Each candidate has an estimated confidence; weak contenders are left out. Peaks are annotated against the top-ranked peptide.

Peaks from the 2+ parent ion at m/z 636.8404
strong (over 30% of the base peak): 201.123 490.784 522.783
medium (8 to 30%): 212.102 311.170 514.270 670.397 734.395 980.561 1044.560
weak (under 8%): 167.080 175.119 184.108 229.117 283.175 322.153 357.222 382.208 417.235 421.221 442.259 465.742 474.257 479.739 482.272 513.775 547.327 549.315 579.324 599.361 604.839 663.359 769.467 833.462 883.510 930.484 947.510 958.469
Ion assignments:
- y_1, 175.119
- y_2, 322.153
- y_3, 421.221
- y_4, 549.315
- y_5, 663.359
- y_6, 734.395
- y_7, 833.462
- y_7++, 417.235
- y_8, 947.510
- y_8++, 474.257
- y_9, 1044.560
- y_9++, 522.783
- y_10++, 579.324
- b_2, 229.117
- y_3-CH4SO, 357.222
- y_5-CH4SO, 599.361
- y_6-CH4SO, 670.397
- y_7-CH4SO, 769.467
- y_8-CH4SO, 883.510
- y_8-NH3, 930.484
- y_8-CH4SO++, 442.259
- y_8-NH3++, 465.742
- y_9-CH4SO, 980.561
- y_9-CH4SO++, 490.784
- y_9-NH3++, 514.270
- y_10-CH4SO++, 547.327
- a_2, 201.123
- p-CH4SO++, 604.839
- int. PN-CO, 184.108
- int. PN, 212.102
- int. PNV, 311.170
- int. PNVA, 382.208
Proposed peptide: DIPNVANKVM[Oxidation]R
Assignment confidence: 99%
Modified residues: oxidation on M10
Explained intensity: 96%
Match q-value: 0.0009
Measured neutral mass: 1271.666 Da
Order taken from the database: none

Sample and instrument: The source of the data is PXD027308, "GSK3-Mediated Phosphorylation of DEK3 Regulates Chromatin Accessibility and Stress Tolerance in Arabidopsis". Origin (species): Arabidopsis thaliana. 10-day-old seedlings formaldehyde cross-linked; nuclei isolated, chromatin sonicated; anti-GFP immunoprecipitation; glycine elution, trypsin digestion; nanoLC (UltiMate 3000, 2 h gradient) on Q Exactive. The sample: material: seedling nuclei; time: 10 days old; genotype: DEK3 T313D-GFP (phospho-mimic); treatment: GFP immunoprecipitation; extract: anti-GFP pull-down of cross-linked nuclear extract. Protease used: trypsin. Run on Q Exactive, fragmented with HCD.